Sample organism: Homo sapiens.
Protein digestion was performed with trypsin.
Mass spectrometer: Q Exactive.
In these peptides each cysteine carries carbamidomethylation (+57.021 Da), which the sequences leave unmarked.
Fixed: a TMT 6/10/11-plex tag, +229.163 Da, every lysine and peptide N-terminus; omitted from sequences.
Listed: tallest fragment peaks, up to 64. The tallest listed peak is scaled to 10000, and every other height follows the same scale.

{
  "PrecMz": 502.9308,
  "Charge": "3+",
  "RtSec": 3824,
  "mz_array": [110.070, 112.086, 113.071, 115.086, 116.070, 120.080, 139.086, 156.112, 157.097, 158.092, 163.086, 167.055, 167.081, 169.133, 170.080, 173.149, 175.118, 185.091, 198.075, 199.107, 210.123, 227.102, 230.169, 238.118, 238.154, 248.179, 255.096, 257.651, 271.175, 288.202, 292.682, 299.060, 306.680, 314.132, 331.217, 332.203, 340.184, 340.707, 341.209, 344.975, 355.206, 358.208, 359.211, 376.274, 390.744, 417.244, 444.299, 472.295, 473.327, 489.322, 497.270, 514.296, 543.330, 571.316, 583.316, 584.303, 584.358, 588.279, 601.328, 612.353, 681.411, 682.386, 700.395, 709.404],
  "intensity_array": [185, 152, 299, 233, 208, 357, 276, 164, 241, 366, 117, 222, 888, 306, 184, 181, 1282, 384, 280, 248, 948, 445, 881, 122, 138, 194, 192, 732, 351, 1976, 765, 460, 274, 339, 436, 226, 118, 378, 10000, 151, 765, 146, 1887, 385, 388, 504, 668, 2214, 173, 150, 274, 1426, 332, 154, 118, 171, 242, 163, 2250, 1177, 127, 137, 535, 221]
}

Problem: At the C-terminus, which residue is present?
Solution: Arginine, R.

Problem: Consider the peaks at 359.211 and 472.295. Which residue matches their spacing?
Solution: Spacing 113.084 -> leucine or isoleucine (L/I), residue mass 113.084.

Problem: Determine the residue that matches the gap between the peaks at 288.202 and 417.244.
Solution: A difference of 129.042 is observed; it matches glutamate (E), residue mass 129.043.

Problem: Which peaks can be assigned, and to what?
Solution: 112.086 = Imm-R-NH3 | 157.097 = internal SP-CO | 158.092 = y1-NH3 | 167.081 = internal SP-H2O | 175.118 = y1 | 185.091 = internal SP | 199.107 = internal PE-CO | 227.102 = internal PE | 230.169 = tag ion | 257.651 = y4++ | 271.175 = y2-NH3 | 288.202 = y2 | 314.132 = internal SPE | 331.217 = a1 | 340.184 = internal PEL | 359.211 = b1 | 417.244 = y3 | 444.299 = a2 | 472.295 = b2 | 497.270 = y4-NH3 | 514.296 = y4 | 543.330 = b3 | 583.316 = y5-H2O | 584.303 = y5-NH3 | 601.328 = y5 | 612.353 = b4-H3PO4 | 682.386 = y6-H2O | 700.395 = y6 | 709.404 = b5-H3PO4

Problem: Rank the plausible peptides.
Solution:
  ELAS(ph)PVSPELR - 99%

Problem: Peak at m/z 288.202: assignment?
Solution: That's y2 at m/z 288.202, in other words the last 2 residues (LR), charge 1+.